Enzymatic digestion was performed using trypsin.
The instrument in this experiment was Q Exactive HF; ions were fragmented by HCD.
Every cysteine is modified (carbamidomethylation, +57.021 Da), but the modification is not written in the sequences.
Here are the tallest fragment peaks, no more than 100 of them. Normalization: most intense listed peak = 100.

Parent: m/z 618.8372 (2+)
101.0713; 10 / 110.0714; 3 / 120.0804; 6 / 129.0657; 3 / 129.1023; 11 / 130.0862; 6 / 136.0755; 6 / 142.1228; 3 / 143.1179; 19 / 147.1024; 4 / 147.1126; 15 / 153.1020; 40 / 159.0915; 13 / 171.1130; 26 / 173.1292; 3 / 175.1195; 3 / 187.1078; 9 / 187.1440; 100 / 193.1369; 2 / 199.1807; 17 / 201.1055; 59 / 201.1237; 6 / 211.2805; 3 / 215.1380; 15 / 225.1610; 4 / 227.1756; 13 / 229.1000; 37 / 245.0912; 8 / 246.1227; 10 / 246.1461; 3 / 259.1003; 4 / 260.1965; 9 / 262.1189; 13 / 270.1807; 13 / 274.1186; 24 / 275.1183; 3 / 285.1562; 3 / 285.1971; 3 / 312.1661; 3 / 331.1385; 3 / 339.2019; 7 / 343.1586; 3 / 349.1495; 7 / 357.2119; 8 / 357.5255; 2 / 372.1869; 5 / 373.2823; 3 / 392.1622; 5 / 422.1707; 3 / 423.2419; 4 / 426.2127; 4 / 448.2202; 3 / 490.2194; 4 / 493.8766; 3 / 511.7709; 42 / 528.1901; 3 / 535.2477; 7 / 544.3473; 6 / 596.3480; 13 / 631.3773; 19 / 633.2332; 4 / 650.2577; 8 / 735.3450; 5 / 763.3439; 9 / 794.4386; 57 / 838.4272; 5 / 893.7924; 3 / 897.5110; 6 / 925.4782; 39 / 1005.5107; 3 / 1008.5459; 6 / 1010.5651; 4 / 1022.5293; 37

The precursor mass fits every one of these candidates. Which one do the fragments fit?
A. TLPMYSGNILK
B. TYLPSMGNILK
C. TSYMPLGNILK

A = TLPMYSGNILK. The counts of b and y ions that match are 10 for A, 4 for B and 4 for C.

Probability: 99%
Peak annotations: y1-H2O at 129.1023, y1-NH3 at 130.0862, imm. Y at 136.0755, y1 at 147.1126, a2 at 187.1440, IL-CO internal at 199.1807, PM-CO internal at 201.1055, b2 at 215.1380, IL internal at 227.1756, PM internal at 229.1000, y2 at 260.1965, GNI internal at 285.1562, SGNI internal at 372.1869, y3 at 373.2823, PMY internal at 392.1622, y9^2 at 511.7709, y5 at 544.3473, y6 at 631.3773, PMYSGN internal at 650.2577, y7 at 794.4386, y8 at 925.4782, y9-NH3 at 1005.5107, y9 at 1022.5293